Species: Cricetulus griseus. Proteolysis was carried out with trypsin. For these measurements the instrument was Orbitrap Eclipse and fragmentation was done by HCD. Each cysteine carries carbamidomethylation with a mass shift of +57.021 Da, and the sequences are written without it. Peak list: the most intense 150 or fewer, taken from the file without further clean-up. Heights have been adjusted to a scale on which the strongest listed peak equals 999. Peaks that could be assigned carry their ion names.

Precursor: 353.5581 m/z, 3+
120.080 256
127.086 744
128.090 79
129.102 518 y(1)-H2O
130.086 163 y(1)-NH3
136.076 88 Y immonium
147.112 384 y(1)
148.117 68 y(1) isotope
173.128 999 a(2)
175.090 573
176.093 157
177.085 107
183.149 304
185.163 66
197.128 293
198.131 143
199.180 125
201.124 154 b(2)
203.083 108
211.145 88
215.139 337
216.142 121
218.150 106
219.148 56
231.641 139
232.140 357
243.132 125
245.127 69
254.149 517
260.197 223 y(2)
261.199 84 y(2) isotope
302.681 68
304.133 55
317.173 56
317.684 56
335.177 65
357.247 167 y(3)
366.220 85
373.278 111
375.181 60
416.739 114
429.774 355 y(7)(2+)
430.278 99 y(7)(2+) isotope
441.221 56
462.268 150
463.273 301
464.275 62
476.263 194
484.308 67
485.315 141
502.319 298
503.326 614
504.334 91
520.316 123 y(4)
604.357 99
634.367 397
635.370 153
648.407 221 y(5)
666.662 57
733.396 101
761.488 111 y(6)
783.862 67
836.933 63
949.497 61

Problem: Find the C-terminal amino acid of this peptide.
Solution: Lysine [K].

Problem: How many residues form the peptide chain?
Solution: Its length is 9 residues.

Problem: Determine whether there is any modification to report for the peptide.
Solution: Negative.

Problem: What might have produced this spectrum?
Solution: TVPIKYPLK
Match probability: 99%

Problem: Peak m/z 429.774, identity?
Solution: m/z 429.774 = y(7)(2+); the last 7 residues (PIKYPLK), charge 2+.

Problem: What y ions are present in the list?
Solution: y1, y2, y3, y4, y5, y6 and y7.